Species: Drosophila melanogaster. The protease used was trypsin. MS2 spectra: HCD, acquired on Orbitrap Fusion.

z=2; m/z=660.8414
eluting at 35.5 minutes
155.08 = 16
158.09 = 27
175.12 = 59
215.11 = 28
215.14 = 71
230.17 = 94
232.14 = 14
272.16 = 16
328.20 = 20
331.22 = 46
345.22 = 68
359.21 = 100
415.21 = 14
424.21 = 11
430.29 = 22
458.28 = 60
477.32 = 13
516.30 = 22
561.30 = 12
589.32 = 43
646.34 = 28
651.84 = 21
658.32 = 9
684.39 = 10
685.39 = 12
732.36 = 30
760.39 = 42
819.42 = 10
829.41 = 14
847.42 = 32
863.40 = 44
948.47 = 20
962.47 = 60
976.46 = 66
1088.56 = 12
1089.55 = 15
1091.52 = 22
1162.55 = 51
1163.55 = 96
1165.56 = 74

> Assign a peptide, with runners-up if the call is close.
(tmt)-EVMGNSELGR, 99%

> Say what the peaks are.
359.21 [b1] | 230.17 [whole tag] | 345.22 [y3] | 976.46 [b7] | 962.47 [y9] | 458.28 [b2] | 175.12 [y1] | 331.22 [a1] | 863.40 [y8] | 589.32 [b3] | 760.39 [b5] | 847.42 [b6] | 732.36 [y7] | 646.34 [b4] | 215.11 [y2-NH3] | 158.09 [y1-NH3] | 430.29 [a2] | 651.84 [precursor-H2O^2+] | 948.47 [a7] | 328.20 [y3-NH3] | 1089.55 [b8] | 232.14 [y2] | 829.41 [b6-H2O] | 561.30 [y5] | 819.42 [a6] | 658.32 [y6-NH3]

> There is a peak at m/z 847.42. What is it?
It is b6 at m/z 847.42: the first 6 residues (EVMGNS), charge 1+.

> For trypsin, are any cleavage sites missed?
Zero.

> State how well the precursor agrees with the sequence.
The theoretical value, m/z 660.8426, yields a relative error of -1.8 ppm.